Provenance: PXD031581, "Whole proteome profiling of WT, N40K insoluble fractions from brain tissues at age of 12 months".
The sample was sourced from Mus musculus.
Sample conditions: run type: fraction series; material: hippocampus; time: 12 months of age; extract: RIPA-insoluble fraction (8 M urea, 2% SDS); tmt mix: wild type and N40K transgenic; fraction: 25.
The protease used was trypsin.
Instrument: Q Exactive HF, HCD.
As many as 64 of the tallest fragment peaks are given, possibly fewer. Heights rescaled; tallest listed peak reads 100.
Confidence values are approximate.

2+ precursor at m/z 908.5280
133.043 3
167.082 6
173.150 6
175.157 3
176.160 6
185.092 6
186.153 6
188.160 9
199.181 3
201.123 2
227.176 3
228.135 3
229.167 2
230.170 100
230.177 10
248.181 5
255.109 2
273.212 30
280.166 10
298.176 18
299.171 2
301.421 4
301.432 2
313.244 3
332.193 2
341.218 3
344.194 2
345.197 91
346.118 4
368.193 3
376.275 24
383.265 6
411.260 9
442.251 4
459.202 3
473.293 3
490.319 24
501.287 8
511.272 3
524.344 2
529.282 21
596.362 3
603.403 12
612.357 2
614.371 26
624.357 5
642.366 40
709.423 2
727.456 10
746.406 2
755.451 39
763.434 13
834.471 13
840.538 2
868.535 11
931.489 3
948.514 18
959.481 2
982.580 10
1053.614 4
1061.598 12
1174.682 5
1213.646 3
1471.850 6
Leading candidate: (tmt)-DPSLLINAC(cam)LNK(tmt)
Assignment confidence: 0.99
Also possible: nothing close
Modifications: a TMT 6/10/11-plex tag on the N-terminus, carbamidomethylation on C9 and a TMT 6/10/11-plex tag on K12 | Molecular formula: C74[13C]8H140N18[15N]2O23S | Monoisotopic mass: 1815.0330 Da | Share of listed intensity explained: 84% | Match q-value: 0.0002 | Protein: WD repeat-containing protein 13 (Wdr13, Q91V09) | Protein positions: 369-380 | Protein's organism: Mus musculus
Assignments:
376.275 y1
490.319 y2
603.403 y3
763.434 y4
834.471 y5
948.514 y6
1061.598 y7
1174.682 y8
1471.850 y11
345.197 b1
442.251 b2
529.282 b3
642.366 b4
755.451 b5
868.535 b6
982.580 b7
1053.614 b8
1213.646 b9
473.293 y2-NH3
746.406 y4-NH3
931.489 y6-NH3
511.272 b3-H2O
624.357 b4-H2O
501.287 a3
614.371 a4
727.456 a5
840.538 a6
167.082 int PS-H2O
185.092 int PS
199.181 int LL-CO
201.123 int SL
227.176 int LL
228.135 int IN
280.166 int PSL-H2O
298.176 int PSL
299.171 int INA
341.218 int LIN
346.118 int NAC(cam)
411.260 int PSLL
459.202 int INAC(cam)
524.344 int PSLLI
133.043 imm(C(cam))
230.170 cleaved tag